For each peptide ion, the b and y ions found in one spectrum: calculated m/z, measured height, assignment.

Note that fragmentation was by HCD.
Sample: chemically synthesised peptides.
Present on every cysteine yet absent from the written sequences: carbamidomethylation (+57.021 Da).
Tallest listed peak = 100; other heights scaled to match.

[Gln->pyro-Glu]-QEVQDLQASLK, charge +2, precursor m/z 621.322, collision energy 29
<pre>
add_peak(147.11, 35) (y1)
add_peak(241.08, 11) (b2)
add_peak(260.20, 14) (y2)
add_peak(330.21, 4) (y6++)
add_peak(340.15, 30) (b3)
add_peak(347.23, 30) (y3)
add_peak(418.27, 39) (y4)
add_peak(451.75, 18) (y8++)
add_peak(468.21, 14) (b4)
add_peak(501.28, 18) (y9++)
add_peak(546.32, 44) (y5)
add_peak(583.24, 32) (b5)
add_peak(659.41, 42) (y6)
add_peak(696.32, 7) (b6)
add_peak(774.44, 100) (y7)
add_peak(895.42, 6) (b8)
add_peak(902.49, 45) (y8)
</pre>

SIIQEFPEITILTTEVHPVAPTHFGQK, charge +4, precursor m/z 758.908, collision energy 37
<pre>
add_peak(147.11, 8) (y1)
add_peak(201.12, 41) (b2)
add_peak(240.13, 3) (y4++)
add_peak(275.17, 4) (y2)
add_peak(314.21, 11) (b3)
add_peak(332.19, 18) (y3)
add_peak(442.27, 5) (b4)
add_peak(479.26, 16) (y4)
add_peak(541.29, 10) (y10++)
add_peak(571.31, 20) (b5)
add_peak(609.82, 16) (y11++)
add_peak(616.32, 14) (y5)
add_peak(659.36, 6) (y12++)
add_peak(717.37, 5) (y6)
add_peak(718.38, 17) (b6)
add_peak(723.88, 4) (y13++)
add_peak(772.42, 3) (y21+++)
add_peak(774.40, 12) (y14++)
add_peak(814.42, 39) (y7)
add_peak(815.43, 18) (b7)
add_peak(824.93, 31) (y15++)
add_peak(881.47, 22) (y16++)
add_peak(885.46, 28) (y8)
add_peak(938.01, 10) (y17++)
add_peak(944.47, 12) (b8)
add_peak(984.53, 7) (y9)
add_peak(988.53, 9) (y18++)
add_peak(1045.08, 3) (y19++)
add_peak(1057.56, 2) (b9)
add_peak(1081.58, 100) (y10)
add_peak(1110.10, 3) (b20++)
add_peak(1158.12, 3) (y21++)
add_peak(1158.60, 4) (b10)
add_peak(1218.64, 16) (y11)
add_peak(1317.71, 5) (y12)
add_peak(1547.80, 2) (y14)
</pre>

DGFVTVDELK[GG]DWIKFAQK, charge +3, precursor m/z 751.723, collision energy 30
<pre>
add_peak(147.11, 5) (y1)
add_peak(173.06, 3) (b2)
add_peak(247.14, 3) (y4++)
add_peak(275.17, 5) (y2)
add_peak(320.12, 47) (b3)
add_peak(346.21, 6) (y3)
add_peak(419.19, 6) (b4)
add_peak(460.77, 2) (y7++)
add_peak(493.28, 7) (y4)
add_peak(520.24, 5) (b5)
add_peak(621.37, 9) (y5)
add_peak(639.35, 6) (y9++)
add_peak(695.90, 5) (y10++)
add_peak(734.46, 3) (y6)
add_peak(760.42, 10) (y11++)
add_peak(817.93, 39) (y12++)
add_peak(867.46, 35) (y13++)
add_peak(917.99, 100) (y14++)
add_peak(967.52, 55) (y15++)
add_peak(1035.56, 10) (y8)
add_peak(1041.06, 4) (y16++)
add_peak(1277.70, 4) (y9)
</pre>

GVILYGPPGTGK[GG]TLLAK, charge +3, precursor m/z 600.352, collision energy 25
<pre>
add_peak(147.11, 3) (y1)
add_peak(157.10, 7) (b2)
add_peak(218.15, 4) (y2)
add_peak(270.18, 42) (b3)
add_peak(331.23, 2) (y3)
add_peak(383.27, 12) (b4)
add_peak(545.37, 2) (y5)
add_peak(546.33, 4) (b5)
add_peak(550.33, 5) (y10++)
add_peak(598.85, 86) (y11++)
add_peak(603.35, 3) (b6)
add_peak(627.36, 83) (y12++)
add_peak(700.40, 4) (b7)
add_peak(708.90, 100) (y13++)
add_peak(765.44, 47) (y14++)
add_peak(821.98, 16) (y15++)
add_peak(844.53, 3) (y7)
add_peak(945.57, 1) (y8)
add_peak(1002.59, 3) (y9)
add_peak(1099.65, 12) (y10)
add_peak(1196.70, 2) (y11)
add_peak(1253.72, 2) (y12)
</pre>

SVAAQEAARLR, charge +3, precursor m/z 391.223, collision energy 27
<pre>
add_peak(175.12, 2) (y1)
add_peak(187.11, 6) (b2)
add_peak(422.24, 4) (y7++)
add_peak(457.76, 12) (y8++)
add_peak(493.28, 100) (y9++)
add_peak(542.81, 2) (y10++)
</pre>

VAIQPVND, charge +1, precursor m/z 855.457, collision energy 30
<pre>
add_peak(171.11, 10) (b2)
add_peak(248.09, 30) (y2)
add_peak(284.20, 15) (b3)
add_peak(347.16, 6) (y3)
add_peak(412.26, 10) (b4)
add_peak(444.21, 100) (y4)
add_peak(509.31, 4) (b5)
add_peak(572.27, 7) (y5)
</pre>

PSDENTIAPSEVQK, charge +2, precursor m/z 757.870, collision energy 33
<pre>
add_peak(147.11, 9) (y1)
add_peak(185.09, 14) (b2)
add_peak(275.17, 16) (y2)
add_peak(300.12, 26) (b3)
add_peak(374.24, 13) (y3)
add_peak(429.16, 31) (b4)
add_peak(503.28, 5) (y4)
add_peak(543.20, 16) (b5)
add_peak(590.31, 6) (y5)
add_peak(644.25, 13) (b6)
add_peak(687.37, 93) (y6)
add_peak(757.34, 10) (b7)
add_peak(758.40, 100) (y7)
add_peak(828.37, 10) (b8)
add_peak(871.49, 26) (y8)
add_peak(972.54, 15) (y9)
add_peak(1086.58, 13) (y10)
add_peak(1141.50, 3) (b11)
add_peak(1215.62, 4) (y11)
add_peak(1240.57, 1) (b12)
add_peak(1330.65, 7) (y12)
add_peak(1417.68, 9) (y13)
</pre>

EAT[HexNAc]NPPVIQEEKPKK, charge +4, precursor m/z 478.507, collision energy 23
<pre>
add_peak(147.11, 1) (y1)
add_peak(201.09, 3) (b2)
add_peak(431.59, 7) (y11+++)
add_peak(443.75, 1) (y7++)
add_peak(469.60, 3) (y12+++)
add_peak(500.30, 3) (y8++)
add_peak(598.36, 16) (y10++)
add_peak(646.88, 100) (y11++)
add_peak(703.90, 11) (y12++)
</pre>

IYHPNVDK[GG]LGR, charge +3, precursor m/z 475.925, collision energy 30
<pre>
add_peak(173.12, 1) (y3++)
add_peak(175.12, 16) (y1)
add_peak(232.14, 71) (y2)
add_peak(277.15, 10) (b2)
add_peak(294.18, 11) (y4++)
add_peak(313.16, 9) (b5++)
add_peak(345.22, 100) (y3)
add_peak(351.70, 6) (y5++)
add_peak(362.69, 2) (b6++)
add_peak(401.23, 6) (y6++)
add_peak(414.21, 74) (b3)
add_peak(420.21, 4) (b7++)
add_peak(506.78, 72) (y8++)
add_peak(511.27, 1) (b4)
add_peak(541.27, 4) (b8++)
add_peak(575.31, 47) (y9++)
add_peak(587.36, 46) (y4)
add_peak(625.31, 28) (b5)
add_peak(656.84, 35) (y10++)
add_peak(702.39, 51) (y5)
add_peak(724.38, 14) (b6)
add_peak(801.46, 16) (y6)
add_peak(839.40, 12) (b7)
add_peak(915.50, 17) (y7)
add_peak(1012.55, 67) (y8)
add_peak(1081.54, 2) (b8)
</pre>